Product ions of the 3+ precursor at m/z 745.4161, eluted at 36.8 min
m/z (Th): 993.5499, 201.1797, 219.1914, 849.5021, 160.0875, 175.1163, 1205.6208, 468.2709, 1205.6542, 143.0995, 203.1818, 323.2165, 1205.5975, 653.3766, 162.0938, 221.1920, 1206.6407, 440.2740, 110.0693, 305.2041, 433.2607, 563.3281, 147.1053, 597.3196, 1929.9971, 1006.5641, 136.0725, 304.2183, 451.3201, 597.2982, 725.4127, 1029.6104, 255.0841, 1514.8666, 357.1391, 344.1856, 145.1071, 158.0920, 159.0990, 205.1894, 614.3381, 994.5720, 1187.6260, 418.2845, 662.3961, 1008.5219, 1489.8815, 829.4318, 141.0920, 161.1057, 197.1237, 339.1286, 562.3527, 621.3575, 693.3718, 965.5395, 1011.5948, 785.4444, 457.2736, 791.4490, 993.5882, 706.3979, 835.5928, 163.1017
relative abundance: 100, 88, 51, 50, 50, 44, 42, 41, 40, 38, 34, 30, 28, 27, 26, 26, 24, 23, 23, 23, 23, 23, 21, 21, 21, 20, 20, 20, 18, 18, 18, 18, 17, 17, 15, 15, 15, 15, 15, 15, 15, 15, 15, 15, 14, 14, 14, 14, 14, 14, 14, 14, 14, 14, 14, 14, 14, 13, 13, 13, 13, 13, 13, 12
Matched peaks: 158.09: y(1)-NH3, 175.12: y(1), 357.14: internal PDGS, 440.27: a(1), 468.27: b(1), 597.32: b(2), 621.36: b(5)^2, 653.38: y(5), 693.37: b(7)^2, 791.45: b(9)^2, 849.50: y(7), 993.55: y(9), 1011.59: b(3)-H2O, 1029.61: b(3), 1187.63: y(11)-H2O, 1205.62: y(11)
Proposed sequence: [+304.2054]-YEK[+304.2054]PDGSPVFIAFR, 99%
Calculated mass: 2233.2357 Da | Mass error: -4.1 ppm | Share of listed intensity explained: 31% | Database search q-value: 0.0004 | From protein: CD166 antigen (Alcam, Q61490) | Residues: 58-71 | Species: Mus musculus | Measured neutral mass: 2233.226 Da | Order not fixed by the main ion series: P4-D5, G6-S7, P8-V9, F10-F13

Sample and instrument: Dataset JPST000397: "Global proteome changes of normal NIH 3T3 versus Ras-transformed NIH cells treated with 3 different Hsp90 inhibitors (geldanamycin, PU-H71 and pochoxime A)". Organism of origin: Mus musculus. The protein sample was treated with trypsin for digestion. Instrument = TripleTOF 5600.